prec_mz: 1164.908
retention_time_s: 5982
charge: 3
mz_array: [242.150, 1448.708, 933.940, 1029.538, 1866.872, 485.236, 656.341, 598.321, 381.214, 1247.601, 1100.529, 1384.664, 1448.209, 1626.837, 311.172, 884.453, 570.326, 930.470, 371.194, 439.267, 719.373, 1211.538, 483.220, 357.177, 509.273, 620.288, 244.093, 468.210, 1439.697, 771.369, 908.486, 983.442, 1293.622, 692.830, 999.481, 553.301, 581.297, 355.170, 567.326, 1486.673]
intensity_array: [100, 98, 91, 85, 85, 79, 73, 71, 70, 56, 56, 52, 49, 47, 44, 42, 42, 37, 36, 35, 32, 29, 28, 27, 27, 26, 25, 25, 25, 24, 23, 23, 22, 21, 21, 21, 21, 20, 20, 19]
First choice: LQENLPNVKQSFEVPEQQHFTDLDFQFSK, 0.99
Mods: none | Elemental formula: C158H234N40O50 | Theoretical neutral mass: 3491.6997 Da | Intensity explained: 79% | Bonds covered: 15 of 28 | Protein: Egg-specific protein (693022, Q17219) | Residues whose order the peaks leave open: L1-Q2, P6-V8, K9-V14, P15-Q18, F27-K29
Fragment annotation: 242.150 b_2, 244.093 int. EN, 311.172 int. PNV, 357.177 int. ENL, 371.194 b_3, 381.214 y_3, 439.267 int. PNVK, 468.210 b_4-17, 483.220 int. PEQQ, 485.236 b_4, 509.273 y_4, 567.326 int. PNVKQ, 570.326 a_5, 581.297 b_5-17, 598.321 b_5, 656.341 y_5, 692.830 y_11^2+, 771.369 y_6, 884.453 y_7, 908.486 b_8, 933.940 y_15^2+, 999.481 y_8, 1100.529 y_9, 1247.601 y_10, 1384.664 y_11, 1439.697 y_24-17^2+, 1448.209 y_24^2+, 1448.708 y_24^2+ isotope, 1866.872 y_15

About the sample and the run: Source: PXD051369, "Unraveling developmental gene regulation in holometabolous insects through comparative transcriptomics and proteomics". Derived from Bombyx mori. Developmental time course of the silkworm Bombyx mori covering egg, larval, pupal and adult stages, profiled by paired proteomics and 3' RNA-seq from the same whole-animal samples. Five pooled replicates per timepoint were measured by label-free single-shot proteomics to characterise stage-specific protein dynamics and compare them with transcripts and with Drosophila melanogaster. Cleaved with trypsin. The instrument was Orbitrap Exploris 480, and the fragmentation method was HCD.